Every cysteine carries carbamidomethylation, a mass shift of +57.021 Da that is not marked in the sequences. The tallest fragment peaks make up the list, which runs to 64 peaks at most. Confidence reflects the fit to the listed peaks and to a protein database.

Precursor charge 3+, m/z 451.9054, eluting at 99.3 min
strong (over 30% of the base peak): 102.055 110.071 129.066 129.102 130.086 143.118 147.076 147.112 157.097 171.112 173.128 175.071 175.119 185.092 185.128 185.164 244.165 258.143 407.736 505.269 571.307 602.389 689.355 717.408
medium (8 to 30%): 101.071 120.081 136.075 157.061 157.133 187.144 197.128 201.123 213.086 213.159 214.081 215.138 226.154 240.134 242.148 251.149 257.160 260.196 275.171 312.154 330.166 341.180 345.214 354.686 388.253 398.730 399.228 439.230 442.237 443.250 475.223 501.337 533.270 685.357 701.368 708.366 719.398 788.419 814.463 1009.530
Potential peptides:
- SSGISTIHPETPK (0.99)
Calculated monoisotopic mass: 1352.6936 Da
Precursor error: +0.6 ppm
Protein: Calcium-binding mitochondrial carrier protein Aralar1 (slc25a12, Q6PFM3)
Species: Danio rerio
Observed mass: 1352.694 Da
Order not fixed by the main ion series: G3-I4, S5-I7, P9-E10
Explained peaks: y1-H2O (129.102); y1 (147.112); y5 (571.307); a2 (147.076); imm. H (110.071); y2 (244.165); imm. E (102.055); y1-NH3 (130.086); b2 (175.071); int(SGI) (258.143); y9^2+ (505.269); y6 (708.366); y9 (1009.530); b2-H2O (157.061); b3-H2O (214.081); int(SGI-H2O) (240.134); int(STIH) (439.230); y6^2+ (354.686); y2-H2O (226.154); y3 (345.214)

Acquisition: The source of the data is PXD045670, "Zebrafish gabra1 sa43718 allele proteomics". The sample is from Danio rerio. The sample: material: whole brain homogenate. Proteins were proteolysed with trypsin. Spectra were acquired on Q Exactive.